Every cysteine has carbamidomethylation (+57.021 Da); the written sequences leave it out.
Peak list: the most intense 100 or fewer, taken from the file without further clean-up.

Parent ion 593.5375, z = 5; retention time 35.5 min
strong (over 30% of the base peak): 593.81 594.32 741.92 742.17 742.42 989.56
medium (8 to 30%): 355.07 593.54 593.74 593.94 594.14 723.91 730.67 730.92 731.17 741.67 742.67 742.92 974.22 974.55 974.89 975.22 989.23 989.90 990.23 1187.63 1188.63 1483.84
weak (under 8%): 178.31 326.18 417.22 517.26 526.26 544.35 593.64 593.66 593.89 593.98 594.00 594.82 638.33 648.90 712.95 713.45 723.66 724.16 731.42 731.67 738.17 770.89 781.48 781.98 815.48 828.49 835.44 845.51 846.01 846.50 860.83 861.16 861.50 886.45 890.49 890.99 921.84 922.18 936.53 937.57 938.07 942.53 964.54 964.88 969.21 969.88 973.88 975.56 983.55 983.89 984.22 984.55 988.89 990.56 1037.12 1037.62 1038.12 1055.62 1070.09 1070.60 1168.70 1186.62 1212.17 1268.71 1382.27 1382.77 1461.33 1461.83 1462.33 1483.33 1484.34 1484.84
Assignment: GKDLIGVQNLLKKHQALQAEIAGHEPR
Certainty: high, 99%
Other possibilities: none
PTMs: none | Formula: C130H219N41O38 | Monoisotopic mass: 2962.6465 Da | Explained intensity: 18% | Measured neutral mass: 2962.651 Da | Order not fixed by the main ion series: G1-I5, G6-Q8, A16-L17, Q18-A19, E20-H24, E25-R27
What each peak is:
| m/z | ion |
|---|---|
| 638.33 | z12 2+ |
| 770.89 | z14 2+ |
| 544.35 | c5 |
| 828.49 | c8 |
| 942.53 | c9 |
| 1055.62 | c10 |
| 1168.70 | c11 |
| 648.90 | c12 2+ |
| 712.95 | c13 2+ |
| 781.48 | c14 2+ |
| 845.51 | c15 2+ |
| 937.57 | c17 2+ |
| 1037.12 | c19 2+ |
| 860.83 | c24 3+ |
| 593.54 | prec 5+ |
| 741.67 | prec 4+ |
| 593.74 | prec 5+ iso1 |
| 593.94 | prec 5+ iso2 |
| 594.14 | prec 5+ iso3 |
| 713.45 | c13 2+ iso1 |
| 781.98 | c14 2+ iso1 |
| 846.01 | c15 2+ iso1 |
| 861.16 | c24 3+ iso1 |
| 861.50 | c24 3+ iso2 |
| 938.07 | c17 2+ iso1 |
| 1037.62 | c19 2+ iso1 |
| 1038.12 | c19 2+ iso2 |

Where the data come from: Derived from Homo sapiens. The sample: material: frontal cortex; clinical group: Alzheimer disease; extract: sarkosyl-insoluble Tau fraction. The enzyme used for digestion was trypsin. Run on Orbitrap Fusion Lumos, fragmented with EThcD.